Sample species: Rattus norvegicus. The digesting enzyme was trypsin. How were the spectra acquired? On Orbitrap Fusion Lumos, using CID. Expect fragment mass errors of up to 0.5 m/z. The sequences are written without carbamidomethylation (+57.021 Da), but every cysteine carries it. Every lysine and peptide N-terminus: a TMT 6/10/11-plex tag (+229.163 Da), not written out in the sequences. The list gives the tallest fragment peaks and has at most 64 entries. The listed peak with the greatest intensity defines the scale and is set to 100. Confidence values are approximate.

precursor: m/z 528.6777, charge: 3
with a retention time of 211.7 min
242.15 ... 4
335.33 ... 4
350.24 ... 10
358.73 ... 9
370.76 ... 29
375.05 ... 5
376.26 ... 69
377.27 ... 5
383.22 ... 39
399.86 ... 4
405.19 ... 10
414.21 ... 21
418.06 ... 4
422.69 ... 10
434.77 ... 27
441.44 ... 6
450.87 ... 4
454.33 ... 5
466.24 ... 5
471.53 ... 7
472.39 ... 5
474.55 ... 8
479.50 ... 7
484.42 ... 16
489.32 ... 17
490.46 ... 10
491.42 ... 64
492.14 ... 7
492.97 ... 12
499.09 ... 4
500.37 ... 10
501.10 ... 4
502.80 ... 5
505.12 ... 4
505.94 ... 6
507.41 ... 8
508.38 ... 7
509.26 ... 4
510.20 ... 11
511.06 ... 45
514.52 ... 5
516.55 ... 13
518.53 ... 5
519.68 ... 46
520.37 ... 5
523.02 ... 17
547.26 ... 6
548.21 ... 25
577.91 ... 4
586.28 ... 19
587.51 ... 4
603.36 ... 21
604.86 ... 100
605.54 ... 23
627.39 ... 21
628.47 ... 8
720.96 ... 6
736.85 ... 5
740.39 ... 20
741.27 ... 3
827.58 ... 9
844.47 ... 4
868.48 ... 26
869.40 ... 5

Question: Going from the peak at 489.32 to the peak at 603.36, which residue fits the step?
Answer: A residue mass of 114.04, that of asparagine (N), matches the observed gap of 114.04.

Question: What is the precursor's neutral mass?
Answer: 1583.011 Da, calculated as (m/z − 1.00728) × 3.

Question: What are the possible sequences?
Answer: IGNLLQLNLK
Certainty: firm
Other contenders: nothing close

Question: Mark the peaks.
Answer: y4^2+ (358.73), b5^2+ (370.76), y1 (376.26), y1 isotope (377.27), y5^2+ (422.69), b6^2+ (434.77), y2 (489.32), b7^2+ (491.42), precursor-18^3+ (523.02), b8^2+ (548.21), y3-17 (586.28), y3 (603.36), b9^2+ (604.86), b4 (627.39), b4 isotope (628.47), b5 (740.39), b5 isotope (741.27), y5 (844.47), b6 (868.48), b6 isotope (869.40)

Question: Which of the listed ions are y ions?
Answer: y1, y2, y3, y4 and y5.